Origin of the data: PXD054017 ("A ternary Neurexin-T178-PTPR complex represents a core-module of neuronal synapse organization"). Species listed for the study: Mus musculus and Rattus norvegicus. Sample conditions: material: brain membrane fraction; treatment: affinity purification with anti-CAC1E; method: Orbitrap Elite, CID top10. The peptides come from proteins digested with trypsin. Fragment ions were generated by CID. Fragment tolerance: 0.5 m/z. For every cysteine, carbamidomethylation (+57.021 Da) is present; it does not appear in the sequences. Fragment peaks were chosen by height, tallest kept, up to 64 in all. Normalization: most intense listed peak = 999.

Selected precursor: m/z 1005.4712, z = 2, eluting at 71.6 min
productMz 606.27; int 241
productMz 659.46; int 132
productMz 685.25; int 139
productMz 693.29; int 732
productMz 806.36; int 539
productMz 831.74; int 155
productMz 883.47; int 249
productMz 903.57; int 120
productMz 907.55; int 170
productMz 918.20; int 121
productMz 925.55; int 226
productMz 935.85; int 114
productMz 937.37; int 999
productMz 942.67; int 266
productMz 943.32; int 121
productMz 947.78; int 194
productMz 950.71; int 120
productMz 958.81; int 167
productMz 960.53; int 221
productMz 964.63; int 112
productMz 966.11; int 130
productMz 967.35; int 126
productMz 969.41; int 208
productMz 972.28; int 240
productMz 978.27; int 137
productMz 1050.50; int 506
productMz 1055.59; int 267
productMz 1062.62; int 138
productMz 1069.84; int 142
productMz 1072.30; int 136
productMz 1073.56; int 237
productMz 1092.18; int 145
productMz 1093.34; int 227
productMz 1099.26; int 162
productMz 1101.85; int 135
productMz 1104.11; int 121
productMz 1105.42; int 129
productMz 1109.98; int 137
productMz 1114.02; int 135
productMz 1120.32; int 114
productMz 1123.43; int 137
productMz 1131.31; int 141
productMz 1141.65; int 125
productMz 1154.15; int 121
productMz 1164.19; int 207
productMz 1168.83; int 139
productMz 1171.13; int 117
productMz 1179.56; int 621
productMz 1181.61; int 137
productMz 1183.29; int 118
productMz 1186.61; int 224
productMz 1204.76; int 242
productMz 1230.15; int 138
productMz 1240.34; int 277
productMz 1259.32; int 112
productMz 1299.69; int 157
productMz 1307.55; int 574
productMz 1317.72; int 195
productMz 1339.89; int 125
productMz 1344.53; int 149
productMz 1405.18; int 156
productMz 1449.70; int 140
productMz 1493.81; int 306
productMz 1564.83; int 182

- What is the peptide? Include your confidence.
  SATGEAWQEIMLSCLGEK
Match probability: 0.99

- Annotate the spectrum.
  y5 (606.27), b7-H2O (685.25), y6 (693.29), y7 (806.36), y8 (937.37), b9-NH3 (943.32), b9 (960.53), y9 (1050.50), b10-H2O (1055.59), b10 (1073.56), y10 (1179.56), b11-H2O (1186.61), b12-H2O (1299.69), y11 (1307.55), b12 (1317.72), y12 (1493.81), y13 or b14 (1564.83)